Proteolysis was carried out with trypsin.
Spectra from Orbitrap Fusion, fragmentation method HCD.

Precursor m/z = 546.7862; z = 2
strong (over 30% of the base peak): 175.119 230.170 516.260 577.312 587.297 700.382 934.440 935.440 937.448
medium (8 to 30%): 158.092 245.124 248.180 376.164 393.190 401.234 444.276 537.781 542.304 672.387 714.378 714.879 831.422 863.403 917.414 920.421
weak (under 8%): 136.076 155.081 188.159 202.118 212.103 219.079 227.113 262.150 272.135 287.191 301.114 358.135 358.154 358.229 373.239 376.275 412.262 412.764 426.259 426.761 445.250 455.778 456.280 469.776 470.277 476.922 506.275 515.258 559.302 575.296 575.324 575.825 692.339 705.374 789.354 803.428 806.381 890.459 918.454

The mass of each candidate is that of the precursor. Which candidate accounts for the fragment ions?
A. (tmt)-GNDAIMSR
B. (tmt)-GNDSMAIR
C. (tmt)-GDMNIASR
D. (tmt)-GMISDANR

A ((tmt)-GNDAIMSR). b and y ions matched to peaks: 14 for A, 8 for B, 6 for C and 4 for D.

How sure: high, 99%
Assignments: y(1)+ at 175.119, y(2)+ at 262.150, y(3)+ at 393.190, y(4)+ at 506.275, y(5)+ at 577.312, y(6)+ at 692.339, y(7)+ at 806.381, b(1)+ at 287.191, b(2)+ at 401.234, b(3)+ at 516.260, b(4)+ at 587.297, b(5)+ at 700.382, b(6)+ at 831.422, b(7)+ at 918.454, y(1)-NH3+ at 158.092, y(2)-NH3+ at 245.124, y(3)-NH3+ at 376.164, y(5)-H2O+ at 559.302, y(7)-NH3+ at 789.354, a(2)+ at 373.239, a(5)+ at 672.387, a(6)+ at 803.428, a(7)+ at 890.459, prec-H2O++ at 537.781, internal MS at 219.079, internal NDA at 301.114, intact tag at 230.170